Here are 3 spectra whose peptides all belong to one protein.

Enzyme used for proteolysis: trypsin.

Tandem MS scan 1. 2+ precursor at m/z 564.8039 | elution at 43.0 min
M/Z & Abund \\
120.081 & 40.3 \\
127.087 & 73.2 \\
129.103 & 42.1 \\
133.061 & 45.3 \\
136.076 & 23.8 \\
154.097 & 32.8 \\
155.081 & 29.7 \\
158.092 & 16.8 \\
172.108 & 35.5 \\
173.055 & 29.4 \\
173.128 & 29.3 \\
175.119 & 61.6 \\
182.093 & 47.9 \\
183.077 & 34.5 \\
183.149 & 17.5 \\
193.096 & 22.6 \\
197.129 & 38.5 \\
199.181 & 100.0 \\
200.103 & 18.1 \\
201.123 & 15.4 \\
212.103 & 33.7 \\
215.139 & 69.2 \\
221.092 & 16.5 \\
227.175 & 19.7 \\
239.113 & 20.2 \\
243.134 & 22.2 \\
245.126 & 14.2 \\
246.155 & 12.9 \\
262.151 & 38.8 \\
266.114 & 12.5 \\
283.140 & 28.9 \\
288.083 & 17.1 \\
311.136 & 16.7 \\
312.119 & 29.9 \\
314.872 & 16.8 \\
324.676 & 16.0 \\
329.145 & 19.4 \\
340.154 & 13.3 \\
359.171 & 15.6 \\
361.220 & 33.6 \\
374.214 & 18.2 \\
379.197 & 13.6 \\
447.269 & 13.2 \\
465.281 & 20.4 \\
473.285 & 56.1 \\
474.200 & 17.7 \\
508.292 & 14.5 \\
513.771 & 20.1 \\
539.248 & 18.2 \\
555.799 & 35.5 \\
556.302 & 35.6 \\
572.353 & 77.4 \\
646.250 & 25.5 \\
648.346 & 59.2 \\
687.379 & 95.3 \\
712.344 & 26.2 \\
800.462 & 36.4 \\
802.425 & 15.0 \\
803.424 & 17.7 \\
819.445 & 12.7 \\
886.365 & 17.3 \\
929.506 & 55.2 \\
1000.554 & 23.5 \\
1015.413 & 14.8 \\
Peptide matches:
* QAELDVVQAR (99%)
Fragment assignments:
  175.12 y1
  246.16 y2
  374.21 y3
  473.29 y4
  572.35 y5
  687.38 y6
  800.46 y7
  929.51 y8
  1000.55 y9
  200.10 b2
  329.15 b3
  158.09 y1-NH3
  182.09 b2-H2O
  183.08 b2-NH3
  311.14 b3-H2O
  312.12 b3-NH3
  539.25 b5-H2O
  172.11 a2
  555.80 parent-H2O++
  556.30 parent-H2O++ isotope

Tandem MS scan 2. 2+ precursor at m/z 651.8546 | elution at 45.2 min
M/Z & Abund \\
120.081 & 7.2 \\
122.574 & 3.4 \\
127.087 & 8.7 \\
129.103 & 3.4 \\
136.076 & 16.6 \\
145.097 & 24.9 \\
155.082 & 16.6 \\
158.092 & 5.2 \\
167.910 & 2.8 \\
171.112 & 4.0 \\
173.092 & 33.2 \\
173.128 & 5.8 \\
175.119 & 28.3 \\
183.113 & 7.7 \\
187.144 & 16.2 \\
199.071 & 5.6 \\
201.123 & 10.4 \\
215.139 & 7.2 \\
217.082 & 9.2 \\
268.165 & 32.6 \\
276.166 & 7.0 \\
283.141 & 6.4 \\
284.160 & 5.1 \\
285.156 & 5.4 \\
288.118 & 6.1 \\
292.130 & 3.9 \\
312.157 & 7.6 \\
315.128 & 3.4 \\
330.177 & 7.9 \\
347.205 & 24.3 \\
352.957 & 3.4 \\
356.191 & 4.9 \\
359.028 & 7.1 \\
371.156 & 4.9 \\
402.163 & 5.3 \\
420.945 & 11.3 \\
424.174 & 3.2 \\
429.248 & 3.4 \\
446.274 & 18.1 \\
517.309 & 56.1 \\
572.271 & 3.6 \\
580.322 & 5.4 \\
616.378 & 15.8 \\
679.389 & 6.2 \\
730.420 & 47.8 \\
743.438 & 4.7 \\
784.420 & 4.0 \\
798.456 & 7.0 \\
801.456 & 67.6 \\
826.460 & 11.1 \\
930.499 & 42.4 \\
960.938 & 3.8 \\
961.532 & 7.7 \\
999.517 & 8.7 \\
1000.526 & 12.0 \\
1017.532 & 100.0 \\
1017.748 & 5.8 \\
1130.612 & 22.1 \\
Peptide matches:
* ATLSEANVAVATR (99%)
Fragment assignments:
  175.12 y1
  276.17 y2
  347.21 y3
  446.27 y4
  517.31 y5
  616.38 y6
  730.42 y7
  801.46 y8
  930.50 y9
  1017.53 y10
  1130.61 y11
  173.09 b2
  158.09 y1-NH3
  330.18 y3-NH3
  429.25 y4-NH3
  999.52 y10-H2O
  155.08 b2-H2O
  268.17 b3-H2O
  145.10 a2
  171.11 VA internal
  173.13 LS-CO internal
  183.11 LS-H2O internal
  187.14 TL-CO internal
  199.07 SE-H2O internal
  201.12 LS internal
  215.14 TL internal
  217.08 SE internal
  285.16 ANV internal
  288.12 SEA internal
  315.13 EAN internal
  356.19 ANVA internal
  402.16 SEAN internal

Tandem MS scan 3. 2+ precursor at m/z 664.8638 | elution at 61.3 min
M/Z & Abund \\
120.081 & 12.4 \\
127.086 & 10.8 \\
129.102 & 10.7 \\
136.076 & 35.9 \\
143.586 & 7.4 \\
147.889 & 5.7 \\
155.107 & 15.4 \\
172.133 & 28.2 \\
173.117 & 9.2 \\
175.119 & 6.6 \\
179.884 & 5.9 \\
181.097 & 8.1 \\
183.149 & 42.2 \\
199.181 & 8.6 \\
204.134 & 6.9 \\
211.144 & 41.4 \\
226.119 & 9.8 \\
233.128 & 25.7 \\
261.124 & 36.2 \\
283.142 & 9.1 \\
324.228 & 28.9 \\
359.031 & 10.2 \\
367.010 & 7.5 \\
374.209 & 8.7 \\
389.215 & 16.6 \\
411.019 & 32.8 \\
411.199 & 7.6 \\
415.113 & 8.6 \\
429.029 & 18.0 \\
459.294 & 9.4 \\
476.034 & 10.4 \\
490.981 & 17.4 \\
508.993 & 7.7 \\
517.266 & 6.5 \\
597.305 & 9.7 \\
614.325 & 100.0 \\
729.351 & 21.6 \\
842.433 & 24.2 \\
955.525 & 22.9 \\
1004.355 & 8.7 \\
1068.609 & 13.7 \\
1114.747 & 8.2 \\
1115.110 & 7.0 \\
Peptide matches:
* YPLLIDPQGQGK (99%)
Fragment assignments:
  204.13 y2
  389.22 y4
  517.27 y5
  614.33 y6
  729.35 y7
  842.43 y8
  955.53 y9
  1068.61 y10
  261.12 b2
  374.21 b3
  129.10 y1-H2O
  597.31 y6-NH3
  233.13 a2
  183.15 PL-CO internal
  211.14 PL internal
  226.12 PQ internal
  283.14 PQG internal
  324.23 PLL internal
  411.20 PQGQ internal
  136.08 Y immonium

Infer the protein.
Dynein (PTSG_09935, F2UNK1, Salpingoeca rosetta).